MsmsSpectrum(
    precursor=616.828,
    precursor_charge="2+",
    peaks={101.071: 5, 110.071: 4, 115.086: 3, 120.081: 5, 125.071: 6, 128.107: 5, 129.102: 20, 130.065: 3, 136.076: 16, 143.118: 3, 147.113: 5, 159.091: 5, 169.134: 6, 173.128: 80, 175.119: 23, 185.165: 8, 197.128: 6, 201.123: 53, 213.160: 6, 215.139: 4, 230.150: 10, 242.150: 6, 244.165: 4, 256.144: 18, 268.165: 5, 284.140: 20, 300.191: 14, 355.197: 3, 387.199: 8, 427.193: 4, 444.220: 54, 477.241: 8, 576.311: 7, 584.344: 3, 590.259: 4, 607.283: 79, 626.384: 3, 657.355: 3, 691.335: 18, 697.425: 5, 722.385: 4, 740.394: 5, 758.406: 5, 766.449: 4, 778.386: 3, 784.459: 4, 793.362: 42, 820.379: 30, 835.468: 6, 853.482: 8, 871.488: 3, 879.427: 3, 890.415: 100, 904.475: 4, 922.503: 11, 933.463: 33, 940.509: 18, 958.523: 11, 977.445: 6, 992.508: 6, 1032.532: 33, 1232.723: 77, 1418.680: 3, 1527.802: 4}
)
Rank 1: TVVLEDVTSNR
Conf.: near certain, 99%
Mods: none
Molecular formula: C51H89N15O20
Cleavages seen: 7 of 10
Termini: one end was not made by the enzyme
Interpreted peaks: y1 = 175.12, y4 = 477.24, y5 = 576.31, y6 = 691.34, y7 = 820.38, y8 = 933.46, y9 = 1032.53, b2 = 201.12, b3 = 300.19, a2 = 173.13

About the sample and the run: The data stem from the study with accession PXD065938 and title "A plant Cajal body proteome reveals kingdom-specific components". Organism of origin: Nicotiana benthamiana. Conditions of this sample: material: leaf nuclear fractions and isolated Cajal bodies; extract: fluorescence-activated sorted nuclei and particles, crosslink reversed; method: label-free, Orbitrap Exploris 480, top20 HCD; pooled peak list. Protease: trypsin. Fragments with a clear isotope pattern were recalculated as singly charged ions.